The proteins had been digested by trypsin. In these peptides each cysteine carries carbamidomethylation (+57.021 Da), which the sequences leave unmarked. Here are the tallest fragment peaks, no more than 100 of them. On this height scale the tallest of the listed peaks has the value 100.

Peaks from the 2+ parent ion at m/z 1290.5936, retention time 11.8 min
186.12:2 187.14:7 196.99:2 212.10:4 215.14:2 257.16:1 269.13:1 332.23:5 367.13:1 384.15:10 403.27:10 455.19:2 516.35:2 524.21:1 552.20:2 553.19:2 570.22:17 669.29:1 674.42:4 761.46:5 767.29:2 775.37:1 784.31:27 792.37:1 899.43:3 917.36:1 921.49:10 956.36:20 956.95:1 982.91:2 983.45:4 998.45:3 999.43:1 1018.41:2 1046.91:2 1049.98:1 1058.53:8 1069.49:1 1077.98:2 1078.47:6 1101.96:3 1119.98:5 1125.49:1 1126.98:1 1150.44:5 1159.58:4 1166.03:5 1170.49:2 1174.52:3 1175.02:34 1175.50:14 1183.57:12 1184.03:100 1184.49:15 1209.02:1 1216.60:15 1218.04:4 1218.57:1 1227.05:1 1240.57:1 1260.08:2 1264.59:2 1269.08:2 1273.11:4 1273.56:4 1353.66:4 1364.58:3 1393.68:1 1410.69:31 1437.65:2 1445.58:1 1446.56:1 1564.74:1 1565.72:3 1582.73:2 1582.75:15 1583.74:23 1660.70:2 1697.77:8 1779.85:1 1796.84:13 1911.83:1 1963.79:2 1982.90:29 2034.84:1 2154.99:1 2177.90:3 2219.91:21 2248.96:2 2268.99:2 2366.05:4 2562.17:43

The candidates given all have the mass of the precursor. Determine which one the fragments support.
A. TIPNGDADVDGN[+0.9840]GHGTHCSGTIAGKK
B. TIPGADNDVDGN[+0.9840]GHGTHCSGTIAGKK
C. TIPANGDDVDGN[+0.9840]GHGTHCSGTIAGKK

Option A, TIPNGDADVDGN[+0.9840]GHGTHCSGTIAGKK. Matched b and y fragment ions: 27 for A, 24 for B and 24 for C.

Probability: 98%
Interpreted peaks:
a2	187.14
b2	215.14
internal AGK	257.16
internal PNG	269.13
y3	332.23
internal PNGD	384.15
y4	403.27
internal PNGDA	455.19
y5	516.35
internal PNGDAD	570.22
y7	674.42
y8	761.46
y9	921.49
y20-17^2	983.45
b10	998.45
y10	1058.53
y22^2	1077.98
y11	1159.58
b12	1170.49
y24-18^2	1174.52
y24-17^2	1175.02
b25-17^2	1209.02
y12	1216.60
y13	1353.66
b14	1364.58
y14-17	1393.68
y14	1410.69
y16-18	1564.74
y16-17	1565.72
y16	1582.73
y17	1697.77
y18	1796.84
y19	1911.83
b20	1963.79
y20	1982.90
y22	2154.99
b22	2177.90
b23	2248.96
y23	2268.99
y24	2366.05